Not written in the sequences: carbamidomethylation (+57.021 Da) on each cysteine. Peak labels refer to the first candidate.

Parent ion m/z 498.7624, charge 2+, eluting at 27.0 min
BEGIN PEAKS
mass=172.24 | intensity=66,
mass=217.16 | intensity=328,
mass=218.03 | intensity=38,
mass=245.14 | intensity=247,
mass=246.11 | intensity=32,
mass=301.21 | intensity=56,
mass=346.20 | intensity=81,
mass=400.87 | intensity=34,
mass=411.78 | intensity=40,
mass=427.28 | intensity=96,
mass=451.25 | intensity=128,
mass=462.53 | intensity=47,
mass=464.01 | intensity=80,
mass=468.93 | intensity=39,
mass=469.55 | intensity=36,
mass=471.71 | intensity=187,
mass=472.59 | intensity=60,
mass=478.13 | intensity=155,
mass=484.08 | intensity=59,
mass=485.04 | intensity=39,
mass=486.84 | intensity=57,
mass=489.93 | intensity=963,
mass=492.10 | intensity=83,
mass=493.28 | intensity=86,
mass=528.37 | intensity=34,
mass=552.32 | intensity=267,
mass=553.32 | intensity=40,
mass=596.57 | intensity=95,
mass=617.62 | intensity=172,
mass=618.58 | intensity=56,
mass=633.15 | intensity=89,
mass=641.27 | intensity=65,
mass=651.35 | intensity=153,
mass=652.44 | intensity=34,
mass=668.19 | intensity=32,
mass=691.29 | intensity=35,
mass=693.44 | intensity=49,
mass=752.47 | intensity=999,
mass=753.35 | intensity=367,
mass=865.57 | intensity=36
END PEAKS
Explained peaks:
m/z 217.16: a2
m/z 245.14: b2
m/z 346.20: b3
m/z 427.28: b4-18
m/z 451.25: y3
m/z 489.93: parent-18(2+)
m/z 528.37: b5-18
m/z 552.32: y4
m/z 553.32: y4+i
m/z 651.35: y5
m/z 652.44: y5+i
m/z 693.44: b6
m/z 752.47: y6
m/z 753.35: y6+i
m/z 865.57: y7
Proposed peptide: MITVTFER
Match probability: 99%
Molecular formula: C44H73N11O13S
Calculated monoisotopic mass: 995.5110 Da
Bond coverage: 6 of 7
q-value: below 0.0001
Order not shown by the fragments: E7-R8

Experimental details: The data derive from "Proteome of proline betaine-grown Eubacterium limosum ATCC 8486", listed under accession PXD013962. This one is from Eubacterium limosum. Proteolytic enzyme: trypsin. Spectra were acquired on Orbitrap Fusion. The fragment scans are low resolution (about ±0.5 m/z).